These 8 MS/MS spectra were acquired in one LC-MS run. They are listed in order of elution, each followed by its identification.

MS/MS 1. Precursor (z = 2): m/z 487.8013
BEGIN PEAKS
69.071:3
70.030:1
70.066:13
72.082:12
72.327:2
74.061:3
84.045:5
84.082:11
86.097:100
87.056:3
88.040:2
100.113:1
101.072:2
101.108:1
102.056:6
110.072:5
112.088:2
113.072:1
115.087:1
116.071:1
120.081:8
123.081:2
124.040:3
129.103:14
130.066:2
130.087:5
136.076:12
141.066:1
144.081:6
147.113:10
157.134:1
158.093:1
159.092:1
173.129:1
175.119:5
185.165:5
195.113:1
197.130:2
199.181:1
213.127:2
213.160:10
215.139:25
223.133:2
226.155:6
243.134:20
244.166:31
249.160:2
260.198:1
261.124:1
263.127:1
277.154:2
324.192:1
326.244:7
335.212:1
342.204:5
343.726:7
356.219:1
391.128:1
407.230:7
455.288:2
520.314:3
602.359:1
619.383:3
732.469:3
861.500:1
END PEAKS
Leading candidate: IEIVLYPK
Conf.: 99%
Assigned peaks: 147.11 is y1 | 244.17 is y2 | 407.23 is y3 | 520.31 is y4 | 619.38 is y5 | 732.47 is y6 | 243.13 is b2 | 356.22 is b3 | 455.29 is b4 | 129.10 is y1-H2O | 130.09 is y1-NH3 | 226.16 is y2-H2O | 602.36 is y5-NH3 | 215.14 is a2 | 185.17 is int. IV-CO | 213.16 is int. IV | 249.16 is int. LY-CO | 261.12 is int. YP | 277.15 is int. LY | 324.19 is int. EIV-H2O | 326.24 is int. IVL | 342.20 is int. EIV | 70.07 is imm(P) | 72.08 is imm(V) | 84.05 is imm(E-H2O) | 84.08 is imm(K-NH3) | 86.10 is imm(L/I) | 101.11 is imm(K) | 102.06 is imm(E) | 136.08 is imm(Y)

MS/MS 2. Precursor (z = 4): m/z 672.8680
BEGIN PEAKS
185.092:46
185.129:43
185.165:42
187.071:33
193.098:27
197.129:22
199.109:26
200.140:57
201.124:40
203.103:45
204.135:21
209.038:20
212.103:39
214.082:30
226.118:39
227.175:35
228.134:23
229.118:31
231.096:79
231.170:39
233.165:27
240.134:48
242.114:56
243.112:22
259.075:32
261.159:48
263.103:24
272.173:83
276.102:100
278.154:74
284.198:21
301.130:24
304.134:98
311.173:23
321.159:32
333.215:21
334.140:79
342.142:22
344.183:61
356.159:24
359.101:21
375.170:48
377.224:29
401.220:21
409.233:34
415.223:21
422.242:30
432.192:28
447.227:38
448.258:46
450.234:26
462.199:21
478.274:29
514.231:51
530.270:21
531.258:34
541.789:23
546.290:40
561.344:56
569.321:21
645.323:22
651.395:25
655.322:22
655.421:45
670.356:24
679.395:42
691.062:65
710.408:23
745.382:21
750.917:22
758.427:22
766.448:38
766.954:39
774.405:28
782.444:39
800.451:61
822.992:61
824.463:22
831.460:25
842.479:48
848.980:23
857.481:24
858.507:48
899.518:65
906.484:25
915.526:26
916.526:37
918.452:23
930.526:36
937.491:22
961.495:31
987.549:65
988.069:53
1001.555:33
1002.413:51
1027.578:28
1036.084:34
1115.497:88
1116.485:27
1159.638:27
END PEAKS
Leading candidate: GVM[Oxidation]QVSPGSNALIIRETETKLAVMK
Conf.: 99%
Assigned peaks: 278.15 is y2 | 377.22 is y3 | 448.26 is y4 | 561.34 is y5 | 766.45 is y13²⁺ | 822.99 is y14²⁺ | 858.51 is y15²⁺ | 915.53 is y16²⁺ | 987.55 is y18²⁺ | 1036.08 is y19²⁺ | 691.06 is y19³⁺ | 304.13 is b3 | 432.19 is b4 | 531.26 is b5 | 1027.58 is y19-NH3²⁺ | 240.13 is b3-CH4SO | 514.23 is b5-NH3 | 242.11 is int. SPG | 284.20 is int. LAV | 356.16 is int. PGSN | 375.17 is int. VM[Oxidation]Q | 462.20 is int. M[Oxidation]QVS | 766.95 is y13²⁺ 13C

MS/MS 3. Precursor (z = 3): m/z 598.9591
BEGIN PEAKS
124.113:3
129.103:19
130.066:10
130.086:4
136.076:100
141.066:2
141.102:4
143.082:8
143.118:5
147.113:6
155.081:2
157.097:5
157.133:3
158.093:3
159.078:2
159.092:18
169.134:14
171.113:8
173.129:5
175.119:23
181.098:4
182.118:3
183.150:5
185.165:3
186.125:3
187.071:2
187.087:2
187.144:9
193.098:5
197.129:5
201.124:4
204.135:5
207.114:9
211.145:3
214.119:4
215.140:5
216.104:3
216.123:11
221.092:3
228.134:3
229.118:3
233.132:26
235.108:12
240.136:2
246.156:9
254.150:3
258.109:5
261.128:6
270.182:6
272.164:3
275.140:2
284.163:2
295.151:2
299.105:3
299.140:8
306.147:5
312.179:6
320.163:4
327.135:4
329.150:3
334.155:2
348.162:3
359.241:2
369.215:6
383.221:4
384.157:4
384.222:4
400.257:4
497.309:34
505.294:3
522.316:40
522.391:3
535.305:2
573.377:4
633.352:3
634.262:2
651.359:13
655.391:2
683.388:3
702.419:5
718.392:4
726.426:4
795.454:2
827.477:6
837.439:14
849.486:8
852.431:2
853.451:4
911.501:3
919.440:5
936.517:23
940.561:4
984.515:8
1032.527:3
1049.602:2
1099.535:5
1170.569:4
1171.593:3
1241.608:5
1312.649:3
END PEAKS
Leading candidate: VGYYAAADFWEPLHR
Conf.: 99%
Assigned peaks: 175.12 is y1 | 312.18 is y2 | 522.32 is y4 | 651.36 is y5 | 837.44 is y6 | 984.52 is y7 | 1099.54 is y8 | 1170.57 is y9 | 1241.61 is y10 | 1312.65 is y11 | 157.10 is b2 | 320.16 is b3 | 158.09 is y1-NH3 | 295.15 is y2-NH3 | 505.29 is y4-NH3 | 633.35 is y5-H2O | 129.10 is a2 | 214.12 is int. AAA | 258.11 is int. AAD | 306.15 is int. YAA | 384.16 is int. GYY | 136.08 is imm(Y) | 159.09 is imm(W)

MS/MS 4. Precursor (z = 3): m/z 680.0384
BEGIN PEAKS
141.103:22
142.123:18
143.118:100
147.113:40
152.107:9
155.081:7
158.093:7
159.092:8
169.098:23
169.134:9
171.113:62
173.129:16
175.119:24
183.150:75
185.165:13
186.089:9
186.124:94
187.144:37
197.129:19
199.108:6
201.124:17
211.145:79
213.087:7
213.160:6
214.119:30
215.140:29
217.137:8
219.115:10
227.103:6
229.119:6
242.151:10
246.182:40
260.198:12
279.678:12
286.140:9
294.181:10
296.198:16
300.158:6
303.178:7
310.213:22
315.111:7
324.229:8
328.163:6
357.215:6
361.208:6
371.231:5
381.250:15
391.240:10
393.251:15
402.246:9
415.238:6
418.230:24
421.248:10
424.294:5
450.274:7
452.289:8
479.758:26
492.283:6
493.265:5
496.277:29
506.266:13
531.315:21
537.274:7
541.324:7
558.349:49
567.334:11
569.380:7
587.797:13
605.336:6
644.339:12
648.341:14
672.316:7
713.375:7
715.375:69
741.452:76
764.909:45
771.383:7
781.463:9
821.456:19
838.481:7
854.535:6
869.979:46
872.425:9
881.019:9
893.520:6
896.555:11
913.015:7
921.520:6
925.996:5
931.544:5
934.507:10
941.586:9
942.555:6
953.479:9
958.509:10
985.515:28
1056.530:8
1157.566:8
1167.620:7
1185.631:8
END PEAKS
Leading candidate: AVEPLVAALTDEVGDVRQR
Conf.: 99%
Assigned peaks: 175.12 is y1 | 303.18 is y2 | 558.35 is y4 | 279.68 is y4²⁺ | 415.24 is y7²⁺ | 958.51 is y8 | 479.76 is y8²⁺ | 537.27 is y9²⁺ | 587.80 is y10²⁺ | 644.34 is y11²⁺ | 715.38 is y13²⁺ | 764.91 is y14²⁺ | 821.46 is y15²⁺ | 869.98 is y16²⁺ | 934.51 is y17²⁺ | 171.11 is b2 | 300.16 is b3 | 158.09 is y1-NH3 | 541.32 is y4-NH3 | 713.38 is y6-NH3 | 1157.57 is y10-NH3 | 492.28 is b5-H2O | 143.12 is a2 | 242.15 is int. VAA | 286.14 is int. EVG | 310.21 is int. PLV | 357.22 is int. AALT | 381.25 is int. PLVA | 452.29 is int. PLVAA
Likely co-fragmented peptide: LTVVRPDGM[Oxidation]ISLPLIGDVK (3+, m/z 680.39): 147.11 is y1 | 215.14 is b2 | 246.18 is y2 | 361.21 is y3 | 418.23 is y4 | 531.32 is y5 | 569.38 is b5 | 741.45 is y7 | 781.46 is b7 | 838.48 is b8 | 854.54 is y8 | 985.52 is b9 | 1185.63 is b11

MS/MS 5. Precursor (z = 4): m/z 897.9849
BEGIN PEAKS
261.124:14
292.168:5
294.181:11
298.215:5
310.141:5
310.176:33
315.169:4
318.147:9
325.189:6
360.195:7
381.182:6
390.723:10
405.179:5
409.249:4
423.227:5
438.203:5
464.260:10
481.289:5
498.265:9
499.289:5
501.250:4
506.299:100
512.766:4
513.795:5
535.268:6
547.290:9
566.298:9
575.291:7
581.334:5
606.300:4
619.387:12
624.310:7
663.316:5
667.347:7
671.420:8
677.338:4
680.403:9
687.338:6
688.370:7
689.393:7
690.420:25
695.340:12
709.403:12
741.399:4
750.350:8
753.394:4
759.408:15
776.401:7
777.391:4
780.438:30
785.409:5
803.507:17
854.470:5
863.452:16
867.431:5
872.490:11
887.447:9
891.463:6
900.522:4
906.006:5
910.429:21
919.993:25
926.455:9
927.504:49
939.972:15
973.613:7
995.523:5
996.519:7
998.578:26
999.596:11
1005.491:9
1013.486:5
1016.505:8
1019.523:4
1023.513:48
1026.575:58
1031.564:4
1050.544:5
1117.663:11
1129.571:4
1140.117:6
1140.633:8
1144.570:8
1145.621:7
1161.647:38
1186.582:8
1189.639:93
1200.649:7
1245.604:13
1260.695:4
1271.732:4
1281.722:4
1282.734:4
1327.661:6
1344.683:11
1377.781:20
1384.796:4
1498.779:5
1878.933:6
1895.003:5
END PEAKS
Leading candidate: RPLNVEAFVYPPDAGKTNEIPYGSGLIAIPVYK
Conf.: 99%
Assigned peaks: 310.18 is y2 | 409.25 is y3 | 506.30 is y4 | 619.39 is y5 | 690.42 is y6 | 803.51 is y7 | 973.61 is y9 | 1117.66 is y11 | 1377.78 is y13 | 689.39 is y13²⁺ | 1200.65 is y23²⁺ | 481.29 is b4 | 709.40 is b6 | 780.44 is b7 | 390.72 is b7²⁺ | 927.50 is b8 | 464.26 is b8²⁺ | 1026.58 is b9 | 513.80 is b9²⁺ | 1189.64 is b10 | 1498.78 is b13 | 785.41 is b14²⁺ | 292.17 is y2-H2O | 776.40 is b14-H2O²⁺ | 998.58 is a9 | 1161.65 is a10 | 261.12 is int. YP | 298.22 is int. LIA | 310.14 is int. PPD | 315.17 is int. GSGL | 318.15 is int. PYG | 325.19 is int. PLN | 360.20 is int. VYP | 405.18 is int. PYGS | 438.20 is int. PPDAG | 566.30 is int. PPDAGK

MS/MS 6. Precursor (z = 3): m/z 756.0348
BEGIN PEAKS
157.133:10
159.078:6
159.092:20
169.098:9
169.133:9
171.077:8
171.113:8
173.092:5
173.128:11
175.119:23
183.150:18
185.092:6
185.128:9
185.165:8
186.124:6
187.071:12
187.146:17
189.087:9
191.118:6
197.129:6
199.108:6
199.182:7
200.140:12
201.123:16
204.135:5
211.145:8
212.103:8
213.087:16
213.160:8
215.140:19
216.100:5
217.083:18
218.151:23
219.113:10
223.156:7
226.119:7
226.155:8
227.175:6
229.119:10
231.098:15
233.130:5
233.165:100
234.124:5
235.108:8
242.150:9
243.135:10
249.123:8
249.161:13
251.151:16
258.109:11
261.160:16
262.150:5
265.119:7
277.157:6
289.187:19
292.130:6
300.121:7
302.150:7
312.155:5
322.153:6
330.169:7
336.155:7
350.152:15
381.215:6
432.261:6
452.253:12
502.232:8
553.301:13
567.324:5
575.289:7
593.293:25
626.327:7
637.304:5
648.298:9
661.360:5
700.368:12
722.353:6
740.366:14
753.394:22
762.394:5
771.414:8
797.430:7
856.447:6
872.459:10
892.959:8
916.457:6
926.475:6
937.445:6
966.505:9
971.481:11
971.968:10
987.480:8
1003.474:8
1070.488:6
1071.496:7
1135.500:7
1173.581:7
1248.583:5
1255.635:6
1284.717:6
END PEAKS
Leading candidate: FLDDM[Oxidation]LRVSWDTAFTYAAK
Conf.: 99%
Assigned peaks: 218.15 is y2 | 289.19 is y3 | 452.25 is y4 | 553.30 is y5 | 277.16 is y5²⁺ | 700.37 is y6 | 771.41 is y7 | 872.46 is y8 | 987.48 is y9 | 1003.47 is y17²⁺ | 261.16 is b2 | 200.14 is y2-H2O | 201.12 is y2-NH3 | 753.39 is y7-H2O | 937.45 is y16-NH3²⁺ | 971.48 is y17-CH4SO²⁺ | 233.17 is a2 | 336.16 is int. TYA | 159.09 is imm(W)

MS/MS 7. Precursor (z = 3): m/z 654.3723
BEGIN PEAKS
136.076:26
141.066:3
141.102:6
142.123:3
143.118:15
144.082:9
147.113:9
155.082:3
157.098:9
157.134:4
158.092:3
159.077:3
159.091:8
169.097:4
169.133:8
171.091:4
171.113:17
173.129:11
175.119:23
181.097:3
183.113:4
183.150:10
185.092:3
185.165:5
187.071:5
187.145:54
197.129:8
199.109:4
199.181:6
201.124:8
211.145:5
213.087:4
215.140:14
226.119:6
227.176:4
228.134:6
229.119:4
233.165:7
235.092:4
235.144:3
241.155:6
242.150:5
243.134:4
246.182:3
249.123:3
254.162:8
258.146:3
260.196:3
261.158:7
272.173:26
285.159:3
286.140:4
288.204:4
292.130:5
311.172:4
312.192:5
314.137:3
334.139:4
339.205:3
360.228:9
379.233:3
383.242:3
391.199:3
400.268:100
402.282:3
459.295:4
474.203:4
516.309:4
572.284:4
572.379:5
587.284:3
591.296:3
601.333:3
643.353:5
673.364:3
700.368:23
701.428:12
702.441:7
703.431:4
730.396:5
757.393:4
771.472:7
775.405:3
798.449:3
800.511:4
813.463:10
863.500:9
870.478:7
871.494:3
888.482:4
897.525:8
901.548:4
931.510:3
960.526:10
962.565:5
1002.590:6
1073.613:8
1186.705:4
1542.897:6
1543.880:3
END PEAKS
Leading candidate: IGLGTEGFILFLGGADPRK
Conf.: 90%
Assigned peaks: 147.11 is y1 | 400.27 is y3 | 258.15 is y4²⁺ | 643.35 is y6 | 700.37 is y7 | 813.46 is y8 | 960.53 is y9 | 1073.61 is y10 | 1186.71 is y11 | 171.11 is b2 | 775.41 is b8 | 888.48 is b9 | 383.24 is y3-NH3 | 285.16 is y5-NH3²⁺ | 757.39 is b8-H2O | 870.48 is b9-H2O | 143.12 is a2 | 228.13 is int. GLG | 334.14 is int. EGF

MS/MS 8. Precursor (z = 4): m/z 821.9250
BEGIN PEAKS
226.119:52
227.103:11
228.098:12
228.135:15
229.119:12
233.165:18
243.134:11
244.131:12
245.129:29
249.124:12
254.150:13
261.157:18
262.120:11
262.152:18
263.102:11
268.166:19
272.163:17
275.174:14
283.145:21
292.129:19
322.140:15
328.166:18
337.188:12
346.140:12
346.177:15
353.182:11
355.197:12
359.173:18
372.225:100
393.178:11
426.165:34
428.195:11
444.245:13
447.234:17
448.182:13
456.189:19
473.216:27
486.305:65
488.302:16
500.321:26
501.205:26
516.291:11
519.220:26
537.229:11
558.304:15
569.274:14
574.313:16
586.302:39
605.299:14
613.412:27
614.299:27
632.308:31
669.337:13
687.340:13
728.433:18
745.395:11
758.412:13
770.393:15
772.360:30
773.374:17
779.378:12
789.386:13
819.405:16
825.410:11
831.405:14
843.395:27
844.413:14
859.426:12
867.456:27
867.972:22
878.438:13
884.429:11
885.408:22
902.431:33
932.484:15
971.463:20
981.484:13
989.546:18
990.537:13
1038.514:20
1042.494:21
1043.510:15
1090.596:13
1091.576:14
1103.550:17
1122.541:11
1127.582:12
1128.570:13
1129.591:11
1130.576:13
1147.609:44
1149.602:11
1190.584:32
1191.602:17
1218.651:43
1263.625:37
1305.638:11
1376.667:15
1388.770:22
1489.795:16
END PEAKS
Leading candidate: GSTGYAIPGFGNLTTNPFTGLAGTNFDLKPQK
Conf.: 90%
Assigned peaks: 275.17 is y2 | 372.23 is y3 | 500.32 is y4 | 613.41 is y5 | 728.43 is y6 | 989.55 is y8 | 1090.60 is y9 | 1147.61 is y10 | 574.31 is y10²⁺ | 1218.65 is y11 | 1388.77 is y13 | 1489.80 is y14 | 745.40 is y14²⁺ | 867.46 is y16²⁺ | 537.23 is b6 | 1122.54 is b12 | 355.20 is y3-NH3 | 1129.59 is y10-H2O | 1130.58 is y10-NH3 | 228.10 is b3-H2O | 448.18 is b5-H2O | 519.22 is b6-H2O | 632.31 is b7-H2O | 254.15 is int. TGL-H2O | 262.12 is int. GFG | 268.17 is int. IPG | 272.16 is int. TGL | 292.13 is int. GYA | 322.14 is int. TGY | 328.17 is int. PFT-H2O | 346.18 is int. PFT | 359.17 is int. NPF | 393.18 is int. TGYA | 473.22 is int. PGFGN | 586.30 is int. PGFGNL

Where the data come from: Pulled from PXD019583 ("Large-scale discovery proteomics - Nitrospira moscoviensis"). Sample: Nitrospira moscoviensis. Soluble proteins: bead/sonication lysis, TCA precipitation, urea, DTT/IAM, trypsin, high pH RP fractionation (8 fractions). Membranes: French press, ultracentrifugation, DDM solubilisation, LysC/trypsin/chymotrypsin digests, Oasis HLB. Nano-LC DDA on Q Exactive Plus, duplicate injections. The sample: strain: M-1; genome: NZ_CP011801.1; material: cells; medium: NOB mineral salts medium with nitrite; setting: membrane bioreactor, steady state; extract: membrane protein fraction (DDM solubilised). Peptides were generated by digestion with trypsin.